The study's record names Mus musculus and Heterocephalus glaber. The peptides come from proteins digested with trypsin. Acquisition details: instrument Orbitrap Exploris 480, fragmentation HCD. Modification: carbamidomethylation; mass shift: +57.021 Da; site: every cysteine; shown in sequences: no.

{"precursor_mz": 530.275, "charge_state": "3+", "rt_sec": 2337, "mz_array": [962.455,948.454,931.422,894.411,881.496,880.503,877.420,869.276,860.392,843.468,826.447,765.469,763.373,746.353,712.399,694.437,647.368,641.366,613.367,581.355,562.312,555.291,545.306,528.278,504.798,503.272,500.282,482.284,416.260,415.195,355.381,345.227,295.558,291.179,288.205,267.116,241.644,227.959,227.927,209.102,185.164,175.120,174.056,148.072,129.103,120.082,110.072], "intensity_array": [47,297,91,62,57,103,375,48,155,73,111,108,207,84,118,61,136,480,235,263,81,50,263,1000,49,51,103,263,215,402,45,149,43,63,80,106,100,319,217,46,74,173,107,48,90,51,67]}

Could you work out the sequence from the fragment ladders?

The uncharged mass of the precursor at m/z 530.275 (3+) is 1587.803 Da.

Beginning at water plus a proton (19.018), read the y ions from the C-terminus:
y1 175.120: +156.102 = R
y2 288.205: +113.085 = L/I
y3 416.260: +128.055 = Q
y4 545.306: +129.046 = E
y ion 763.373: +218.067 = a gap that fits A + M(+15.99), or M + S (order open)
y ion 877.420: +114.047 = N
y ion 948.454: +71.034 = A
Step from the final y ion to the whole peptide (MH+): 640.36 = a stretch that the mass alone does not identify

b ladder, starting at 1.007 for a proton, read from the N-terminus:
b ion 415.195: +414.188 = a stretch that the mass alone does not identify
b ion 528.278: +113.083 = L/I
b ion 641.366: +113.088 = L/I
b ion 712.399: +71.033 = A
b ion 826.447: +114.048 = N

Result: [414.188 Da]LLAN[218.067 Da]EQLR, incomplete where a mass is shown. Leu and Ile weigh the same, so both are written L.

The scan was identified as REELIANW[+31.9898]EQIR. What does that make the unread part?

414.188: REE, 414.186 by calculation
218.067: W[+31.9898], 218.069 by calculation
The peptide's calculated mass is 1587.801 Da.

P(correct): 90%
Peak assignments:
- y1, 175.120
- y2, 288.205
- y3, 416.260
- y4, 545.306
- y5, 763.373
- y6, 877.420
- y7, 948.454
- b3, 415.195
- b4, 528.278
- b5, 641.366
- b6, 712.399
- b7, 826.447
- y5-17, 746.353
- y6-17, 860.392
- y7-17, 931.422
- a4, 500.282
- a5, 613.367